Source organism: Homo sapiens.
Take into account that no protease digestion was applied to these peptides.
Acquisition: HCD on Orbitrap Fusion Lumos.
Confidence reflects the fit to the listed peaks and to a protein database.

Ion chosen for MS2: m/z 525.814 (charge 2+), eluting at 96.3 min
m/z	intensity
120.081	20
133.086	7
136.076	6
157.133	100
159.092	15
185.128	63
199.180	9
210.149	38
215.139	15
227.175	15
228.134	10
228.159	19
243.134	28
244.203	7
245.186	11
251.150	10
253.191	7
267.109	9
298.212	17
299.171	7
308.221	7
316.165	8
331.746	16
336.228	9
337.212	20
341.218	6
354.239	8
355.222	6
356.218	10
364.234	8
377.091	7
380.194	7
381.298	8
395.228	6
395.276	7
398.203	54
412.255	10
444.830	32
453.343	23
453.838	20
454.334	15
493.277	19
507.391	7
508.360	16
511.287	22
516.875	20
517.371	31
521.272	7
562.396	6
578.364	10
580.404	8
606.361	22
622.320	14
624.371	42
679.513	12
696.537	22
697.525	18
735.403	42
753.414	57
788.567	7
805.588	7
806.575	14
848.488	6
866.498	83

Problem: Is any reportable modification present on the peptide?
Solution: No, nothing to report.

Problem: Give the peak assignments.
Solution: 398.203: y(3) +HEL, 511.287: y(4) +L, 624.371: y(5) +L, 753.414: y(6) +E, 866.498: y(7) +L, 185.128: b(2) +AL, 298.212: b(3) +L, 243.134: y(2)-H2O, 380.194: y(3)-H2O, 493.277: y(4)-H2O, 606.361: y(5)-H2O, 735.403: y(6)-H2O, 848.488: y(7)-H2O, 157.133: a(2), 199.180: int(LL-CO), 227.175: int(LL), 251.150: int(LH), 267.109: int(HE), 356.218: int(LLE), 364.234: int(LLH)

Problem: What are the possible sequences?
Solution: ALLELLHEL - near certain

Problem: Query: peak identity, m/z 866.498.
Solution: Peak m/z 866.498 -> y(7): the last 7 residues (LELLHEL), charge 1+.

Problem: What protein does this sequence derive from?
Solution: LEM domain-containing protein 2 (LEMD2, Q8NC56), residues 268 to 276.

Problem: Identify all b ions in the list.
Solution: b2 and b3.